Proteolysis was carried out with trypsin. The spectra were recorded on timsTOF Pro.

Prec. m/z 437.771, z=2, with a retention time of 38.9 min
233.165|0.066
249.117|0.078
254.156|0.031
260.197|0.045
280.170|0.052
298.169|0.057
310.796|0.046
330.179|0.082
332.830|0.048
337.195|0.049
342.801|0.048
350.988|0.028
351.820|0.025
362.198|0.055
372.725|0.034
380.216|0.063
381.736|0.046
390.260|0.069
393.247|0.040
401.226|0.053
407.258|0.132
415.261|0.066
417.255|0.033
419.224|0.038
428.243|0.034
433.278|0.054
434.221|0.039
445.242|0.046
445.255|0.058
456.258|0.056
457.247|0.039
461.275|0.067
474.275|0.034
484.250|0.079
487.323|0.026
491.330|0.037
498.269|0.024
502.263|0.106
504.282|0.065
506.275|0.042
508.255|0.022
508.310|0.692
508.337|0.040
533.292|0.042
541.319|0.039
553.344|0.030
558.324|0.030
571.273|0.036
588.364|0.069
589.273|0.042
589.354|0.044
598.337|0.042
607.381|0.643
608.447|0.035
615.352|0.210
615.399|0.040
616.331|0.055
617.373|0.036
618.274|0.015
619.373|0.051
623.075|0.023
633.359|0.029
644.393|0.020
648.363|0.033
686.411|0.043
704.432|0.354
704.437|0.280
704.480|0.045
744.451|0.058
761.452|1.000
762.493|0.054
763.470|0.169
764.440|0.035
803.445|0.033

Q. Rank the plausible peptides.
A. LGPVTFLK
Probability: 99%

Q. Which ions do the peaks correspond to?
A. {"y2": 260.197, "y7-NH3^2+": 372.725, "y3": 407.258, "internal PVTF": 445.242, "internal VTFL": 461.275, "y4": 508.310, "internal PVTFL": 558.324, "y5": 607.381, "b6": 615.352, "y6-H2O": 686.411, "y6": 704.432, "y7": 761.452}